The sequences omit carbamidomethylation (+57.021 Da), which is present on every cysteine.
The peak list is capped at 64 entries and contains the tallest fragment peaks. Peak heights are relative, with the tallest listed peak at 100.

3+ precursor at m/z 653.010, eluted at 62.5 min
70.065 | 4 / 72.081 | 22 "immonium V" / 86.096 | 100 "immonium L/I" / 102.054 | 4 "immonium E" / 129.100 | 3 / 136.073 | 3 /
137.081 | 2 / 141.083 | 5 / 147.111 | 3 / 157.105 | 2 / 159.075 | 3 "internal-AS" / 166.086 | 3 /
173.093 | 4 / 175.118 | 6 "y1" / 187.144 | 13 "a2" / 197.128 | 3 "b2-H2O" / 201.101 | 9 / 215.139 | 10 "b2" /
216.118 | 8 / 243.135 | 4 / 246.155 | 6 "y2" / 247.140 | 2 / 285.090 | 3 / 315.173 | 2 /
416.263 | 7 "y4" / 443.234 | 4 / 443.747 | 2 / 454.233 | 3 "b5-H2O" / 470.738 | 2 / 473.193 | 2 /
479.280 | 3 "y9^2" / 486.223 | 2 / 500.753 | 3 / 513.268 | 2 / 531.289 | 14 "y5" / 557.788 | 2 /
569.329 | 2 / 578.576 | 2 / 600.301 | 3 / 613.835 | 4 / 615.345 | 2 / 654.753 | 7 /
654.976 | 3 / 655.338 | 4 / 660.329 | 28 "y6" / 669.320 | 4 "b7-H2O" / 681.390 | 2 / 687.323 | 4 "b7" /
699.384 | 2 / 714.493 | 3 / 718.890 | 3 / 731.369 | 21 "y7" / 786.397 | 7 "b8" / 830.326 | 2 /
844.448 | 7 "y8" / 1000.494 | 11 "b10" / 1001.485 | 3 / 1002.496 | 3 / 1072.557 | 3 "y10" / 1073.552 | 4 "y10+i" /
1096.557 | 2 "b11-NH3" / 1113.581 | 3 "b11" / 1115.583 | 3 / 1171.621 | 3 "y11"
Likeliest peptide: TLGEASQVVDLLAEN[Deamidated]GLAR
Match confidence: confident
Mods: deamidation on N15
Chemical formula: C83H141N23O31
Explained intensity: 70%
Protein match: Phosphoenolpyruvate synthase (ppsA, A0ABR6VF47)
Location: 647-665
Protein's organism: Pseudomonas taiwanensis
Neutral mass: 1956.008 Da

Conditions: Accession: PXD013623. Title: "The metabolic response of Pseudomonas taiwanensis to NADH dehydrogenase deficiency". The material is from Pseudomonas taiwanensis. Experimental condition: strain: VLB120; material: cells. Proteins were cut into peptides with trypsin. Acquired on 6550 iFunnel Q-TOF LC/MS.